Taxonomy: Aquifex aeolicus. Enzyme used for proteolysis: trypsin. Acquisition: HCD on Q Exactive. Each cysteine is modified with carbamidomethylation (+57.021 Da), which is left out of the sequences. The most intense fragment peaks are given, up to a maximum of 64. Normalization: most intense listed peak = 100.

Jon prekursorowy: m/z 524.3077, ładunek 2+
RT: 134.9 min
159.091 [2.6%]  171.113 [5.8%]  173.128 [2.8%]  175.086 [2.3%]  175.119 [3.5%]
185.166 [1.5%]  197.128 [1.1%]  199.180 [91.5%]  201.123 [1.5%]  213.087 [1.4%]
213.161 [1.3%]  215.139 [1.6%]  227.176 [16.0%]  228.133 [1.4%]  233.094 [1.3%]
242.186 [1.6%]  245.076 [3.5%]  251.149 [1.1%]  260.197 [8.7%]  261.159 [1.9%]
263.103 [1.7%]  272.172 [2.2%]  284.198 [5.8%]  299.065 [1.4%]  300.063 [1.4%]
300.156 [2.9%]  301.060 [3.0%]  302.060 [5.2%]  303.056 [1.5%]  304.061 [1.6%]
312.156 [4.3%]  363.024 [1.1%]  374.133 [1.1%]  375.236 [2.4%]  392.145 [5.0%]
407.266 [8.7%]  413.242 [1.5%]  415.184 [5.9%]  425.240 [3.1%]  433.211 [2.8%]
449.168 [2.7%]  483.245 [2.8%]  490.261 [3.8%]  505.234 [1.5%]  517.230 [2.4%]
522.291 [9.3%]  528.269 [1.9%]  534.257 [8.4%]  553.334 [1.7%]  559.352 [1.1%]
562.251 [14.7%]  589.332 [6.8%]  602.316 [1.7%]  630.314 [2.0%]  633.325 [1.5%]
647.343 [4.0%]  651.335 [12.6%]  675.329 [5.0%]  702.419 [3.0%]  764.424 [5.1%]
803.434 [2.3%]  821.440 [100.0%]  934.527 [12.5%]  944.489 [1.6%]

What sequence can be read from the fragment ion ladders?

Charge 2+ and m/z 524.3077 put the neutral mass of the precursor at 1046.601 Da.

y ladder, starting at 19.018 for water plus a proton, read from the C-terminus:
y2 260.197: +241.179 = a gap that fits K + L/I (order open)
y3 407.266: +147.069 = F
y4 522.291: +115.025 = D
y5 651.335: +129.044 = E
y6 764.424: +113.089 = L/I
y7 821.440: +57.016 = G
y8 934.527: +113.087 = L/I
Difference between MH+ and the last y ion: 113.08 = L/I

b ladder from the N-terminus, baseline proton = 1.007:
b2 227.176: +226.169 = perhaps L/I + L/I
b3 284.198: +57.022 = G

The steps fix LLGLEDF[241.179], where a mass stands for residues that they leave open. Leu and Ile weigh the same, so both are written L.

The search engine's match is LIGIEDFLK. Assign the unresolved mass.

Gap 241.179 -> LK (241.179)
The peptide's calculated mass is 1046.601 Da.

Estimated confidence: 99%
Fragment ions: y2 (260.197); y3 (407.266); y4 (522.291); y5 (651.335); y6 (764.424); y7 (821.440); y8 (934.527); b2 (227.176); b3 (284.198); y2-H2O (242.186); y5-H2O (633.325); y7-H2O (803.434); a2 (199.180); int(IG) (171.113); int(ED) (245.076); int(FL) (261.159); int(DF) (263.103); int(GIE) (300.156); int(EDF-H2O) (374.133); int(EDF) (392.145); int(IGIE) (413.242); int(GIED) (415.184)